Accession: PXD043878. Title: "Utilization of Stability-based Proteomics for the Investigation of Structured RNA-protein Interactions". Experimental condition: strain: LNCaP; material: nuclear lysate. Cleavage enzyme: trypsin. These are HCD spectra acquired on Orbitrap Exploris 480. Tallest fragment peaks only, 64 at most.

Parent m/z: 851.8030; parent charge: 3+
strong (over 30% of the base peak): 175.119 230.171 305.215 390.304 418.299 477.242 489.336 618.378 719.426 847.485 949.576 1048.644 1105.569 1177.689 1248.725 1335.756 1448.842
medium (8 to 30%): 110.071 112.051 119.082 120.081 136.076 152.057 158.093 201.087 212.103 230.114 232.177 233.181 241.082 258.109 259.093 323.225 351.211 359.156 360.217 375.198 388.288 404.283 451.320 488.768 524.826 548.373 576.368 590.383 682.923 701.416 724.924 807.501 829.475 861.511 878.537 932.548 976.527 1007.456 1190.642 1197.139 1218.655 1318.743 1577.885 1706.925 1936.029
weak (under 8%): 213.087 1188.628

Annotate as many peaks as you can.
175.119 = y1 +R; 375.198 = y3 +AE; 807.501 = y4 +K(+304.21); 878.537 = y5 +A; 949.576 = y6 +A; 1048.644 = y7 +V; 524.826 = y7²⁺; 1177.689 = y8 +E; 1248.725 = y9 +A; 1335.756 = y10 +S; 1448.842 = y11 +I; 724.924 = y11²⁺; 1577.885 = y12 +E; 1706.925 = y13 +E; 1936.029 = y15 +TQ; 418.299 = b1 +(+304.21)-L; 489.336 = b2 +A; 618.378 = b3 +E; 719.426 = b4 +T; 847.485 = b5 +Q; 976.527 = b6 +E; 1105.569 = b7 +E; 1218.655 = b8 +I; 158.093 = y1-NH3; 861.511 = y5-NH3; 932.548 = y6-NH3; 701.416 = b4-H2O; 829.475 = b5-H2O; 390.304 = a1; 590.383 = a3; 201.087 = internal AE; 212.103 = internal TQ-H2O; 230.114 = internal TQ; 241.082 = internal EE-H2O; 258.109 = internal QE; 259.093 = internal EE; 359.156 = internal ETQ; 305.215 = intact tag

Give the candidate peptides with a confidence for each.
(+304.21)-LAETQEEISAEVAAK(+304.21)AER
Confidence: 99%

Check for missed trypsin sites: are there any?
Yes, 1: after K15.